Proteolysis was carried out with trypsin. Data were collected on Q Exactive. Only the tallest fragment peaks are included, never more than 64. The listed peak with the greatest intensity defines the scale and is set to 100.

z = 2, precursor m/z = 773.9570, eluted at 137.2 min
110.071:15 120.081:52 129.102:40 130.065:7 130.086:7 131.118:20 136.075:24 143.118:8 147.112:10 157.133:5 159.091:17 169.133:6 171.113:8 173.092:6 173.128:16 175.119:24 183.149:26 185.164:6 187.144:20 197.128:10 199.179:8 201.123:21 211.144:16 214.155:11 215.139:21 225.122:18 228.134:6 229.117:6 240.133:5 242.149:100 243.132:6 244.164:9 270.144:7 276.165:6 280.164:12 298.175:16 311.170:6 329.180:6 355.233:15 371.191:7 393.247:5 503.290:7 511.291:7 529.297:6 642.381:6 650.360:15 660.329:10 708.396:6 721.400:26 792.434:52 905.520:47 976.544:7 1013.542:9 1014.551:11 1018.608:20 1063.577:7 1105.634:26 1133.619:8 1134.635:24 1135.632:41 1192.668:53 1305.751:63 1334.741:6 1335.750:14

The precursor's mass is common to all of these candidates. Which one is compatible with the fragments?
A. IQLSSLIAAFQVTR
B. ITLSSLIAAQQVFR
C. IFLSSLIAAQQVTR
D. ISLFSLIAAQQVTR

Best fit: A

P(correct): 0.90
Peak annotations:
120.081: Imm-F
173.128: int LS-CO
175.119: y1
201.123: int LS
214.155: a2
225.122: b2-NH3
228.134: int QV
242.149: b2
276.165: y2
311.170: int QLS-H2O
329.180: int QLS
355.233: b3
503.290: y4
511.291: b5-H2O
529.297: b5
642.381: b6
650.360: y5
708.396: y13-H2O++
721.400: y6
792.434: y7
905.520: y8
1018.608: y9
1105.634: y10
1192.668: y11
1305.751: y12